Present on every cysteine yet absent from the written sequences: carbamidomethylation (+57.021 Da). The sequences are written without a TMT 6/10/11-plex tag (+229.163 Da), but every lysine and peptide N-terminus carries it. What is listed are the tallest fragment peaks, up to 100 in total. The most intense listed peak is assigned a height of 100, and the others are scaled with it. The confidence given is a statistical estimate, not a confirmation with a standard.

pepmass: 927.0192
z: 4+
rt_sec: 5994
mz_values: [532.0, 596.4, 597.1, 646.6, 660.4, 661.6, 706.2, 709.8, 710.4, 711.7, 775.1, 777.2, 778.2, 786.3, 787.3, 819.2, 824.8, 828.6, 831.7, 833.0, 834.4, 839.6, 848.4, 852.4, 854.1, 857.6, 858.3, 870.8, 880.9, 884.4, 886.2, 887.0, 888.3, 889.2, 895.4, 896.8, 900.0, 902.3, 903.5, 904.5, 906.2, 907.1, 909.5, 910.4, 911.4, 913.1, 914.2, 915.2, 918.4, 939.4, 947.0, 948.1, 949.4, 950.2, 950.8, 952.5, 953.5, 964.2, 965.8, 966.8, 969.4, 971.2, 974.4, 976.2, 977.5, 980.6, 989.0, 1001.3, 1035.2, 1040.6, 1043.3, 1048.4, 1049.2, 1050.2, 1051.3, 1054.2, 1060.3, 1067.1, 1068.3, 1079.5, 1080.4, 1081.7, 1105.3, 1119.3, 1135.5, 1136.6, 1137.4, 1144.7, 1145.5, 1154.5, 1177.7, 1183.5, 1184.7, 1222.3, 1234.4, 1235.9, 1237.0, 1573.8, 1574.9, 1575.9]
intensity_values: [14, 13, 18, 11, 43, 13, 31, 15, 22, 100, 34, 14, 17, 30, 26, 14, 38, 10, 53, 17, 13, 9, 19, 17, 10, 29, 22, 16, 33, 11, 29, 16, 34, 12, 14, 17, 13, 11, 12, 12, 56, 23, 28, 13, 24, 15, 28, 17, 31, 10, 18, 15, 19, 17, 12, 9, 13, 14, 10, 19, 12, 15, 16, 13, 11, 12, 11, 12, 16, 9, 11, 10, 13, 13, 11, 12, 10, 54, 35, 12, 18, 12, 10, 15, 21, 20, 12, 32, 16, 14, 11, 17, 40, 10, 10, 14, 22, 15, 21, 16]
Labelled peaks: 706.2 -> y(5) | 848.4 -> y(7) +AA | 949.4 -> y(8) +T | 1048.4 -> y(9) +V | 1135.5 -> y(10) +S | 1573.8 -> y(14) | 828.6 -> b(3) +KLQ | 532.0 -> b(5) 2+ +FS | 596.4 -> b(6) 2+ +E | 660.4 -> b(7) 2+ +Q | 831.7 -> b(10) 2+ +VEN | 888.3 -> b(11) 2+ +I | 1067.1 -> b(12) 2+ +K | 824.8 -> b(15) 3+ +PEI
Shortlist:
#1 KLQFSEQVENIKPEIVSVTAACEELR	0.99
PTMs: only the fixed ones
Precursor error: +1.3 ppm
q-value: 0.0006
Protein match: Protein diaphanous homolog 1 (Diaph1, O08808)
Neutral mass: 3704.048 Da
Cleavage: one end was not made by the enzyme
Stretches of unproven order: K1-Q3, F4-S5, V8-N10, P13-I15, C22-R26

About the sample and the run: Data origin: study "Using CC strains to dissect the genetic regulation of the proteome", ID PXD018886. Sample species: Mus musculus. Experimental condition: material: liver; strain: Collaborative Cross inbred strains (mixed); mixed: 10 Collaborative Cross mice of both sexes plus pooled reference channel. Cleaved with trypsin. Spectra from Orbitrap Fusion Lumos, fragmentation method CID. Fragment tolerance: 0.5 m/z.